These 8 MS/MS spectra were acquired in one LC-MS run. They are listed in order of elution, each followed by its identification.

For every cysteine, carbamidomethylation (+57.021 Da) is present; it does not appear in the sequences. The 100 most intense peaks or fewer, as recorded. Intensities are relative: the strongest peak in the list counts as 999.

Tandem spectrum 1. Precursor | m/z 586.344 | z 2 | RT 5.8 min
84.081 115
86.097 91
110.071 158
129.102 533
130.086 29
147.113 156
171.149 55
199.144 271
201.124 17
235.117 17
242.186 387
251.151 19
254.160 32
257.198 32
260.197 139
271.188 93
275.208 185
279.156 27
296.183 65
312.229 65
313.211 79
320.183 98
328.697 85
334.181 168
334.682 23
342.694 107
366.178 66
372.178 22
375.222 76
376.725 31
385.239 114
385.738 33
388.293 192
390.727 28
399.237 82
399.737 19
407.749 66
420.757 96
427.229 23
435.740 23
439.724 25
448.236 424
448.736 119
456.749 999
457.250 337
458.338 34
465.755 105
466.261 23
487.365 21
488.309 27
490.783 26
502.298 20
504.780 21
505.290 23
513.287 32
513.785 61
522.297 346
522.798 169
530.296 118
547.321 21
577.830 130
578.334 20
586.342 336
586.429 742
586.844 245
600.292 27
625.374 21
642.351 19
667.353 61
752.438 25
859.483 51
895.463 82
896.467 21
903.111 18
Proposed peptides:
#1 RRPHHIDLK	99%
Explained peaks: 84.081 -> imm(K-NH3), 86.097 -> imm(L/I), 110.071 -> imm(H), 129.102 -> y1-H2O, 130.086 -> y1-NH3, 147.113 -> y1, 235.117 -> int PH, 242.186 -> y2-H2O, 251.151 -> int HI, 254.160 -> int RP, 260.197 -> y2, 296.183 -> b2-NH3, 313.211 -> b2, 334.181 -> b5-NH3++, 334.682 -> b5-NH3++ 13C, 342.694 -> b5++, 366.178 -> int HID, 372.178 -> int PHH, 375.222 -> y3, 390.727 -> b6-NH3++, 399.237 -> b6++, 399.737 -> b6++ 13C, 448.236 -> b7-NH3++, 448.736 -> b7-NH3++ 13C, 456.749 -> b7++, 457.250 -> b7++ 13C, 488.309 -> y4, 504.780 -> b8-NH3++, 513.287 -> b8++, 530.296 -> b4-NH3, 547.321 -> b4, 577.830 -> precursor-NH3++, 578.334 -> precursor-NH3++ 13C, 586.342 -> precursor++, 586.844 -> precursor++ 13C, 600.292 -> int PHHID, 625.374 -> y5, 667.353 -> b5-NH3, 859.483 -> y7, 895.463 -> b7-NH3, 896.467 -> b7-NH3 13C

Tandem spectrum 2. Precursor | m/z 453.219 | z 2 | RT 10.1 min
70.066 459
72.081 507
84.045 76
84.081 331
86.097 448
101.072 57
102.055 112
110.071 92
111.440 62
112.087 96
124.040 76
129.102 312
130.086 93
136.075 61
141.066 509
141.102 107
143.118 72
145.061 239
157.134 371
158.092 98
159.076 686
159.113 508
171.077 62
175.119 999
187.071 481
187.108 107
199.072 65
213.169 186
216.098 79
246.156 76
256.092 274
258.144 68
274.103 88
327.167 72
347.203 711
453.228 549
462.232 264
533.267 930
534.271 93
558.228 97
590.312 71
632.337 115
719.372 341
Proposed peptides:
#1 GESVADTAR	99%
Explained peaks: 72.081 -> imm(V), 84.045 -> imm(E-H2O), 102.055 -> imm(E), 112.087 -> imm(R-NH3), 158.092 -> y1-NH3, 159.076 -> a2, 159.113 -> int SV-CO, 175.119 -> y1, 187.071 -> b2, 187.108 -> int SV, 246.156 -> y2, 256.092 -> b3-H2O, 258.144 -> int SVA, 274.103 -> b3, 347.203 -> y3, 462.232 -> y4, 533.267 -> y5, 534.271 -> y5 13C, 632.337 -> y6, 719.372 -> y7

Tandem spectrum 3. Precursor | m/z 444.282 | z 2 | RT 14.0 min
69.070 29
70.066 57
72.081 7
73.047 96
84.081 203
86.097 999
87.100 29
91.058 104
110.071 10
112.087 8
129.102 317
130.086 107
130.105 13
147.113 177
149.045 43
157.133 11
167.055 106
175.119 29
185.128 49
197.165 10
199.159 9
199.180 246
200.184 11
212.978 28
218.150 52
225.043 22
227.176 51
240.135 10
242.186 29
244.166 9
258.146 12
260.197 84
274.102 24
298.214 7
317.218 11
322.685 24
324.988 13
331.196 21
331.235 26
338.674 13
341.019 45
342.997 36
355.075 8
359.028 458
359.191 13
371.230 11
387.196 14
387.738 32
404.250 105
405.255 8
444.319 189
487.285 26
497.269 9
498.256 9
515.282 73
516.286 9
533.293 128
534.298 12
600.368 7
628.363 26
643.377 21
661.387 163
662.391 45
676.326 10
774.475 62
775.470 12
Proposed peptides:
#1 ILKESGLK	99%
Explained peaks: 84.081 -> imm(K-NH3), 86.097 -> imm(L/I), 87.100 -> imm(L/I) 13C, 129.102 -> y1-H2O, 130.086 -> y1-NH3, 130.105 -> y1-H2O 13C, 147.113 -> y1, 199.180 -> a2, 200.184 -> a2 13C, 227.176 -> b2, 242.186 -> y2-H2O, 258.146 -> y5-H2O++, 260.197 -> y2, 274.102 -> int ESG, 317.218 -> y3, 322.685 -> y6-NH3++, 331.196 -> y6++, 371.230 -> b7++, 387.738 -> y7++, 404.250 -> y4, 405.255 -> y4 13C, 515.282 -> y5-H2O, 516.286 -> y5-H2O 13C, 533.293 -> y5, 534.298 -> y5 13C, 600.368 -> a6, 628.363 -> b6, 643.377 -> y6-H2O, 661.387 -> y6, 662.391 -> y6 13C, 774.475 -> y7

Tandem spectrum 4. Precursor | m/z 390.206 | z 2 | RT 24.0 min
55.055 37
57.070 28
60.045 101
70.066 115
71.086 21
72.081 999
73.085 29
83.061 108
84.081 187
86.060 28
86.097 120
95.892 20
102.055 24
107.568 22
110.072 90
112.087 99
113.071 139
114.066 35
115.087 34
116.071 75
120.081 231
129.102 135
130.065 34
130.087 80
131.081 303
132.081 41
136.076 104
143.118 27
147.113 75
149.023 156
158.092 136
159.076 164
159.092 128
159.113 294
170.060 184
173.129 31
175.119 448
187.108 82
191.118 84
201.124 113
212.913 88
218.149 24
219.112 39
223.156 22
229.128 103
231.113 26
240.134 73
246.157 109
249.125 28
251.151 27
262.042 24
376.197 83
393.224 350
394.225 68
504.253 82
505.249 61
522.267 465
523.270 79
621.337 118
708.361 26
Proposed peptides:
#1 ASVEFAR	99%
Explained peaks: 60.045 -> imm(S), 72.081 -> imm(V), 73.085 -> imm(V) 13C, 102.055 -> imm(E), 112.087 -> imm(R-NH3), 120.081 -> imm(F), 131.081 -> a2, 158.092 -> y1-NH3, 159.076 -> b2, 159.113 -> int SV-CO, 175.119 -> y1, 187.108 -> int SV, 191.118 -> int FA-CO, 219.112 -> int FA, 229.128 -> y2-NH3, 240.134 -> b3-H2O, 246.157 -> y2, 376.197 -> y3-NH3, 393.224 -> y3, 394.225 -> y3 13C, 504.253 -> y4-H2O, 522.267 -> y4, 523.270 -> y4 13C, 621.337 -> y5, 708.361 -> y6

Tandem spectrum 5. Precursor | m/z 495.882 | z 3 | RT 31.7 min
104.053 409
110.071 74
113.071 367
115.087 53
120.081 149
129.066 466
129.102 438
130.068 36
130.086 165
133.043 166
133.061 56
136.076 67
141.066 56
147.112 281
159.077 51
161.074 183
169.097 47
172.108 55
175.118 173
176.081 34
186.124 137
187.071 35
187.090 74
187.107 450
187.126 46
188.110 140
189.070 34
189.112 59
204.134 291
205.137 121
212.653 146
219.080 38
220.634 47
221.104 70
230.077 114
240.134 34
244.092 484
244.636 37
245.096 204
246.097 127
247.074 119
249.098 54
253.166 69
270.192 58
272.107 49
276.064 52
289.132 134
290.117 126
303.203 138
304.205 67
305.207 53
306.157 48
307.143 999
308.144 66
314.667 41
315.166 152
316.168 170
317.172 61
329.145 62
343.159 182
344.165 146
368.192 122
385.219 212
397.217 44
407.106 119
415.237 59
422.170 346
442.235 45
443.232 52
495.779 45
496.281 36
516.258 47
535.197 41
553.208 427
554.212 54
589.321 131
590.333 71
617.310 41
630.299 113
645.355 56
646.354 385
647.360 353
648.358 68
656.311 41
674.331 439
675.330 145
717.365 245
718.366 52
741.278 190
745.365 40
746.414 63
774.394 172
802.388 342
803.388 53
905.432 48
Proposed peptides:
#1 LRDMTGAGMMDCK	99%
Explained peaks: 104.053 -> imm(M), 129.102 -> y1-H2O, 130.086 -> y1-NH3, 133.043 -> imm(C(cam)), 147.112 -> y1, 253.166 -> b2-NH3, 270.192 -> b2, 289.132 -> y2-H2O, 290.117 -> y2-NH3, 307.143 -> y2, 308.144 -> y2 13C, 368.192 -> b3-NH3, 385.219 -> b3, 407.106 -> int MDC, 422.170 -> y3, 516.258 -> b4, 535.197 -> y4-H2O, 553.208 -> y4, 554.212 -> y4 13C, 617.310 -> b5, 656.311 -> b6-H2O, 674.331 -> b6, 675.330 -> b6 13C, 717.365 -> a7, 718.366 -> a7 13C, 741.278 -> y6, 745.365 -> b7, 774.394 -> a8, 802.388 -> b8, 803.388 -> b8 13C

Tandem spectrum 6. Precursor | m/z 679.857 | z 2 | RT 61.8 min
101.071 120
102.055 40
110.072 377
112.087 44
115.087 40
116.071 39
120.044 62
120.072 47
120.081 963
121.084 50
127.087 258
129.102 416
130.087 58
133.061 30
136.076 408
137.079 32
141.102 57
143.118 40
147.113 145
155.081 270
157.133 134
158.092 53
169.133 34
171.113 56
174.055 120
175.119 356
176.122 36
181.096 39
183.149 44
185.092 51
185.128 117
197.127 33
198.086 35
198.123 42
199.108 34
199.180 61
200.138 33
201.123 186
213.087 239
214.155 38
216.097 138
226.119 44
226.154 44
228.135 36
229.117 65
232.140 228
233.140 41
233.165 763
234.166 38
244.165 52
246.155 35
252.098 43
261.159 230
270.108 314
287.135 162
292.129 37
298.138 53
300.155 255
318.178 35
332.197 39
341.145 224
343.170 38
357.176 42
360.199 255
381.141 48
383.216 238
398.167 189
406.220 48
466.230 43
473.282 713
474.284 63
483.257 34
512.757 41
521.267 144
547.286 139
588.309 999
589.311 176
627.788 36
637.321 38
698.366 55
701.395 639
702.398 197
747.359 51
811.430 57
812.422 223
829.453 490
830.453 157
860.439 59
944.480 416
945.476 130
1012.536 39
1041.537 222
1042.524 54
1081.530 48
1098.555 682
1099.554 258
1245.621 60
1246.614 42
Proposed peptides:
#1 IFGPDQIDIQGR	99%
Explained peaks: 101.071 -> imm(Q), 112.087 -> imm(R-NH3), 120.081 -> imm(F), 121.084 -> imm(F) 13C, 127.087 -> int GP-CO, 155.081 -> int GP, 158.092 -> y1-NH3, 175.119 -> y1, 176.122 -> y1 13C, 185.092 -> int PD-CO, 201.123 -> int ID-CO, 213.087 -> int PD, 229.117 -> int ID, 232.140 -> y2, 233.165 -> a2, 234.166 -> a2 13C, 261.159 -> b2, 270.108 -> int GPD, 318.178 -> b3, 341.145 -> int PDQ, 343.170 -> y3-NH3, 357.176 -> int DQI, 360.199 -> y3, 398.167 -> int GPDQ, 406.220 -> y7-H2O++, 473.282 -> y4, 474.284 -> y4 13C, 512.757 -> y9-NH3++, 521.267 -> y9++, 588.309 -> y5, 589.311 -> y5 13C, 701.395 -> y6, 702.398 -> y6 13C, 812.422 -> y7-NH3, 829.453 -> y7, 830.453 -> y7 13C, 944.480 -> y8, 945.476 -> y8 13C, 1041.537 -> y9, 1081.530 -> y10-NH3, 1098.555 -> y10, 1099.554 -> y10 13C, 1245.621 -> y11, 1246.614 -> y11 13C

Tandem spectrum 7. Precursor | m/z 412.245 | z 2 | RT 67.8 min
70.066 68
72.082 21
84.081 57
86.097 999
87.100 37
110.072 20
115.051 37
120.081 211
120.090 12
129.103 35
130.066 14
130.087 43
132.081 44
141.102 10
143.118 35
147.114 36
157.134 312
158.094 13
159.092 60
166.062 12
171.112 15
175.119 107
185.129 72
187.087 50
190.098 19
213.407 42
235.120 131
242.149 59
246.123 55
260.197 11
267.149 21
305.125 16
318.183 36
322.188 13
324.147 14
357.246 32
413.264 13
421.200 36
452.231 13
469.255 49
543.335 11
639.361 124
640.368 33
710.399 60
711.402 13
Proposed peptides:
#1 LAGLFFR	99%
Explained peaks: 86.097 -> imm(L/I), 87.100 -> imm(L/I) 13C, 120.081 -> imm(F), 143.118 -> int GL-CO, 157.134 -> a2, 158.094 -> y1-NH3, 171.112 -> int GL, 175.119 -> y1, 185.129 -> b2, 242.149 -> b3, 318.183 -> int GLF, 322.188 -> y2, 452.231 -> y3-NH3, 469.255 -> y3, 639.361 -> y5, 640.368 -> y5 13C, 710.399 -> y6, 711.402 -> y6 13C

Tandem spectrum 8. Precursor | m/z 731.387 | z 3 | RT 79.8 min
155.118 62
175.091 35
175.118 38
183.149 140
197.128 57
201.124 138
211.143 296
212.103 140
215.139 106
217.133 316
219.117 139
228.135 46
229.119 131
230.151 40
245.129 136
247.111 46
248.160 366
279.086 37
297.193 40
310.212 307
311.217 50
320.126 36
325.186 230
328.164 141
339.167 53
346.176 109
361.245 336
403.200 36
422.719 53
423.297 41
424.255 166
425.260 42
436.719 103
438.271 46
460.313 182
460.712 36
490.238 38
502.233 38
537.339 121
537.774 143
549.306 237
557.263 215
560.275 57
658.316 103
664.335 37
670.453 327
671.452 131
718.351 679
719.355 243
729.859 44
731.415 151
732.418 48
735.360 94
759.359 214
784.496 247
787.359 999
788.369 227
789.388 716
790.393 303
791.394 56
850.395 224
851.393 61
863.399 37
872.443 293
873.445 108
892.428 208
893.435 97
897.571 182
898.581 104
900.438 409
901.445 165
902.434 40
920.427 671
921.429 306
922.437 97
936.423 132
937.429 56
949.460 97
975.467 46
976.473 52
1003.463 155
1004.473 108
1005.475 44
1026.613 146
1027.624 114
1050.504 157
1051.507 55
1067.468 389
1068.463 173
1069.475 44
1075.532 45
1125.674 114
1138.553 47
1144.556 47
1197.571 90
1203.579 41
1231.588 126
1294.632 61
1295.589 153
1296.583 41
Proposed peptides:
#1 AFRDLDAMM(ox)VEINPLVITK	90%
#2 AFRDLDAM(ox)MVEINPLVITK	10%
Explained peaks (first sequence): 219.117 -> b2, 230.151 -> y2-H2O, 248.160 -> y2, 310.212 -> int PLV, 311.217 -> int PLV 13C, 325.186 -> int INP, 361.245 -> y3, 423.297 -> int PLVI, 424.255 -> int NPLV, 425.260 -> int NPLV 13C, 438.271 -> int INPL, 460.313 -> y4, 460.712 -> b8++, 490.238 -> b4, 670.453 -> y6, 671.452 -> y6 13C, 718.351 -> b6, 719.355 -> b6 13C, 784.496 -> y7, 789.388 -> b7, 790.393 -> b7 13C, 791.394 -> b7 13C2, 892.428 -> a8, 893.435 -> a8 13C, 897.571 -> y8, 898.581 -> y8 13C, 902.434 -> b8-H2O, 920.427 -> b8, 921.429 -> b8 13C, 922.437 -> b8 13C2, 1003.463 -> b9-CH4SO, 1004.473 -> b9-CH4SO 13C, 1005.475 -> b9-CH4SO 13C2, 1026.613 -> y9, 1027.624 -> y9 13C, 1067.468 -> b9, 1068.463 -> b9 13C, 1069.475 -> b9 13C2, 1125.674 -> y10, 1295.589 -> b11, 1296.583 -> b11 13C

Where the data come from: Derived from Hyphomicrobium sp. MC8b. Conditions of this sample: strain: MC8b; material: cells; medium: mineral minimal medium; time: exponential phase; genome: PRJEB40967. Enzymatic digestion was performed using trypsin. Measured on Q Exactive HF.